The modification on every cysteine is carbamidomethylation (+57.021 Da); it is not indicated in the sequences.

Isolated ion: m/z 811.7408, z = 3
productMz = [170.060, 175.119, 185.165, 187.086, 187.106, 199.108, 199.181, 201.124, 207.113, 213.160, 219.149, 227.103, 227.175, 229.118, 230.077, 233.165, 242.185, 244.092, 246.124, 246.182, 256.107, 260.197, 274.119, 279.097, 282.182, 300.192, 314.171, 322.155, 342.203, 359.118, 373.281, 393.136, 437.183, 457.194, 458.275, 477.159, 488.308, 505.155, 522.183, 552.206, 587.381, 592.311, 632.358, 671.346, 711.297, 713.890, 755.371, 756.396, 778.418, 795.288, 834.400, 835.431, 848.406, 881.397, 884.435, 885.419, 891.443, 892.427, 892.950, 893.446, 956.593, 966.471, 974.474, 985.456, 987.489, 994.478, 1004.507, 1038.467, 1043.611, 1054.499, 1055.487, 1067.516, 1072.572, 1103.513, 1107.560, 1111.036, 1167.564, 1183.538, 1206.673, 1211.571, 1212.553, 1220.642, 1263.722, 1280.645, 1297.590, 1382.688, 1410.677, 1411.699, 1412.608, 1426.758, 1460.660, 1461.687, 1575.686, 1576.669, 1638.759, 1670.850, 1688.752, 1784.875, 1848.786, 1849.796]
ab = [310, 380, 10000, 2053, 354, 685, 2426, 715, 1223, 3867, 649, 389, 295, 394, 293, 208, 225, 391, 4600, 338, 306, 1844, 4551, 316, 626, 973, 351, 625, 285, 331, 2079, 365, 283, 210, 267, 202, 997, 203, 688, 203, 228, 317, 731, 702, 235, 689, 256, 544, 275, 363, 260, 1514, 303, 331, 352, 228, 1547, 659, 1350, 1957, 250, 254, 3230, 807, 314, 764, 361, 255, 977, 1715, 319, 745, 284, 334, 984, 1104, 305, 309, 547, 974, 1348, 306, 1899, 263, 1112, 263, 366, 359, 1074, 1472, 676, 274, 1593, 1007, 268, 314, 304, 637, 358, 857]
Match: LVSWYDNEYGYSNRVVDLIK
Conf.: 0.99
Not ruled out: -
Calculated monoisotopic mass: 2432.2012 Da | Error: -0.3 ppm | Source protein: Glyceraldehyde-3-phosphate dehydrogenase (DPMN_123012, A0A9D4GTI0) | Protein positions: 310-329 | Neutral mass: 2432.201 Da
Identified fragments: 185.17: a2+; 199.18: LI-CO internal; 201.12: DL-CO internal; 213.16: b2+; 227.18: LI internal; 229.12: DL internal; 230.08: DN internal; 242.19: y2-H2O+; 244.09: NE internal; 246.12: SW-CO internal; 256.11: SW-H2O internal; 260.20: y2+; 274.12: SW internal; 279.10: YD internal; 282.18: b3-H2O+; 300.19: b3+; 314.17: VVD internal; 342.20: DLI internal; 359.12: DNE internal; 373.28: y3+; 437.18: SWY internal; 488.31: y4+; 522.18: YDNE internal; 552.21: SWYD internal; 587.38: y5+; 632.36: y11++; 713.89: y12++; 778.42: y13++; 835.43: y14++; 884.44: y15-NH3++; 892.95: y15++; 893.45: y15++ M+1; 956.59: y8+; 974.47: y16++; 1043.61: y9+; 1067.52: y17++; 1111.04: y18++; 1206.67: y10+; 1263.72: y11+; 1426.76: y12+; 1784.88: y15+

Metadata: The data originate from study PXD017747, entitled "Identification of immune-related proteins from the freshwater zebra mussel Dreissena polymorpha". Organism of origin: Dreissena polymorpha. Protease: trypsin. Spectra from Q Exactive HF.